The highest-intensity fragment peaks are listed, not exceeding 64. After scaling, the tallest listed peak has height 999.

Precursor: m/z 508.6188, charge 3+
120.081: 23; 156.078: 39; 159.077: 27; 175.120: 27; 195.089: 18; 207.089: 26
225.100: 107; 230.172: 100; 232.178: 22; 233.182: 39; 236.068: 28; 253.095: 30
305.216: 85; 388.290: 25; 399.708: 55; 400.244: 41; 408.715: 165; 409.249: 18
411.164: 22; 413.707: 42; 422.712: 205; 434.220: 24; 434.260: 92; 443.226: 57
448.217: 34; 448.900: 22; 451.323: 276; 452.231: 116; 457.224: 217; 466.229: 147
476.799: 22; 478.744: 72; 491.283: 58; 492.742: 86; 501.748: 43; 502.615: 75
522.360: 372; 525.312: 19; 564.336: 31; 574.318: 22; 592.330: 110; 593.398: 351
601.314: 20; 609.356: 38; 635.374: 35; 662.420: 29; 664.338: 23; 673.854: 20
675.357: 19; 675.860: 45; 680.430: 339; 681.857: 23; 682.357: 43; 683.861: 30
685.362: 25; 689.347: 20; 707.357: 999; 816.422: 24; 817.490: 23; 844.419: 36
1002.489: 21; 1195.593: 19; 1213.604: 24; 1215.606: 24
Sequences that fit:
1. (+304.21)-EGTDHSAAK(+304.21), 99%
Precursor error: +7.1 ppm | Backbone bonds with an ion: 8 of 8 | Protein match: Metabotropic glycine receptor (Gpr158, Q8C419) | Residues: 775-783 | Species: Mus musculus | Residues the ladder does not order: none
Fragment assignments:
451.323 y1
522.360 y2
593.398 y3
680.430 y4
817.490 y5
409.249 y5(2+)
434.260 b1
491.283 b2
592.330 b3
707.357 b4
844.419 b5
422.712 b5(2+)
466.229 b6(2+)
1002.489 b7
501.748 b7(2+)
662.420 y4-H2O
400.244 y5-H2O(2+)
574.318 b3-H2O
689.347 b4-H2O
413.707 b5-H2O(2+)
457.224 b6-H2O(2+)
492.742 b7-H2O(2+)
564.336 a3
816.422 a5
502.615 precursor-H2O(3+)
159.077 int(GT)
207.089 int(HS-H2O)
225.100 int(HS)
253.095 int(DH)
411.164 int(GTDH)
305.216 tag ion

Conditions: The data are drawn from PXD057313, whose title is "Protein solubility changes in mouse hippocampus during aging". Sample: Mus musculus. Recorded for this sample: run type: fraction series; material: hippocampus; fraction: 27. Cleaved with trypsin. Which instrument and fragmentation? Orbitrap Exploris 480 and HCD.